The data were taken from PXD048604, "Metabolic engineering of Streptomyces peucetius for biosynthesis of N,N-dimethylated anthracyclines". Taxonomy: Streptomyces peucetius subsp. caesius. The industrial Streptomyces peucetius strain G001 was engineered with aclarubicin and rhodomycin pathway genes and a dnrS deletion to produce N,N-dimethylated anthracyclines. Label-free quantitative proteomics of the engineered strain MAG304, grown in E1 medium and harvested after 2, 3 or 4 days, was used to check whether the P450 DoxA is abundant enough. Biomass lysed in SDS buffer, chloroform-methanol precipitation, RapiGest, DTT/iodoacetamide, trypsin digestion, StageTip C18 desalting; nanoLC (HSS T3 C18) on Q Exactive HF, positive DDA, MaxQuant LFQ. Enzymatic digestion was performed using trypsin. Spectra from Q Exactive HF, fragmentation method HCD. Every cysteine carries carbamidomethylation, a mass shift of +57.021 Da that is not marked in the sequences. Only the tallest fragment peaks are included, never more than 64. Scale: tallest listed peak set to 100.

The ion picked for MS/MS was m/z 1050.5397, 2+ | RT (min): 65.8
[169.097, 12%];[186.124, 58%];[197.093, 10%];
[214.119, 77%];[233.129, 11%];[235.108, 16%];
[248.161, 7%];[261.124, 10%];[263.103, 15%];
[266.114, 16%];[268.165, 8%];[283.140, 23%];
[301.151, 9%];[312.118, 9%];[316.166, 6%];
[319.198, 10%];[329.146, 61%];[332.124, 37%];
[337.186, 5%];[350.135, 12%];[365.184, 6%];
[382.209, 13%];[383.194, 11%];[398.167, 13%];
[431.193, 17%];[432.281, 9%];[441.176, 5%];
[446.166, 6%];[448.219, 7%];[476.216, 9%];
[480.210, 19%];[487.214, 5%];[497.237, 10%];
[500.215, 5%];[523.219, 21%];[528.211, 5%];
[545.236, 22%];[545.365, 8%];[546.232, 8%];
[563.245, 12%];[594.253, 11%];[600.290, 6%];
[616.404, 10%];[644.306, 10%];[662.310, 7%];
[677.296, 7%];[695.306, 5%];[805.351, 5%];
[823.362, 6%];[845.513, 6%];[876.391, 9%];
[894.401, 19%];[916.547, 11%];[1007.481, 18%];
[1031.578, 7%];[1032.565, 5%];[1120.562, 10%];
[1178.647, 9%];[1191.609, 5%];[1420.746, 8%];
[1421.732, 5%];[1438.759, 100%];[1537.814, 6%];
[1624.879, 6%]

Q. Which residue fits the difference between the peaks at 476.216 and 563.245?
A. The two peaks differ by 87.029; this matches serine (S), residue mass 87.032.

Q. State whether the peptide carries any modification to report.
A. No, there is none to report.

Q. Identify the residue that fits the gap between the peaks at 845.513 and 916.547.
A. gap=71.034; residue=alanine (A); residue mass=71.037

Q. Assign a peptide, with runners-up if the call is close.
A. NVDFSVPYFDATQALLATK (prob. 0.99)

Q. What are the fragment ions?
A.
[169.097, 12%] n/a;[186.124, 58%] a2;[197.093, 10%] b2-NH3;
[214.119, 77%] b2;[233.129, 11%] internal PY-CO;[235.108, 16%] internal FS;
[248.161, 7%] y2;[261.124, 10%] internal PY;[263.103, 15%] internal DF;
[266.114, 16%] n/a;[268.165, 8%] n/a;[283.140, 23%] n/a;
[301.151, 9%] a3;[312.118, 9%] b3-NH3;[316.166, 6%] n/a;
[319.198, 10%] y3;[329.146, 61%] b3;[332.124, 37%] internal DFS-H2O;
[337.186, 5%] n/a;[350.135, 12%] internal DFS;[365.184, 6%] n/a;
[382.209, 13%] n/a;[383.194, 11%] n/a;[398.167, 13%] n/a;
[431.193, 17%] n/a;[432.281, 9%] y4;[441.176, 5%] n/a;
[446.166, 6%] n/a;[448.219, 7%] a4;[476.216, 9%] b4;
[480.210, 19%] n/a;[487.214, 5%] n/a;[497.237, 10%] n/a;
[500.215, 5%] n/a;[523.219, 21%] internal PYFD;[528.211, 5%] n/a;
[545.236, 22%] b5-H2O;[545.365, 8%] y5;[546.232, 8%] n/a;
[563.245, 12%] b5;[594.253, 11%] internal PYFDA;[600.290, 6%] n/a;
[616.404, 10%] y6;[644.306, 10%] b6-H2O;[662.310, 7%] b6;
[677.296, 7%] n/a;[695.306, 5%] internal PYFDAT;[805.351, 5%] n/a;
[823.362, 6%] n/a;[845.513, 6%] y8;[876.391, 9%] n/a;
[894.401, 19%] n/a;[916.547, 11%] y9;[1007.481, 18%] n/a;
[1031.578, 7%] y10;[1032.565, 5%] n/a;[1120.562, 10%] n/a;
[1178.647, 9%] y11;[1191.609, 5%] n/a;[1420.746, 8%] y13-H2O;
[1421.732, 5%] y13-NH3;[1438.759, 100%] y13;[1537.814, 6%] y14;
[1624.879, 6%] y15

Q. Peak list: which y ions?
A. y2, y3, y4, y5, y6, y8, y9, y10, y11, y13, y14 and y15.

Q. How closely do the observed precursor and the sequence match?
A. The error is +3.5 ppm, given a calculated m/z of 1050.5360.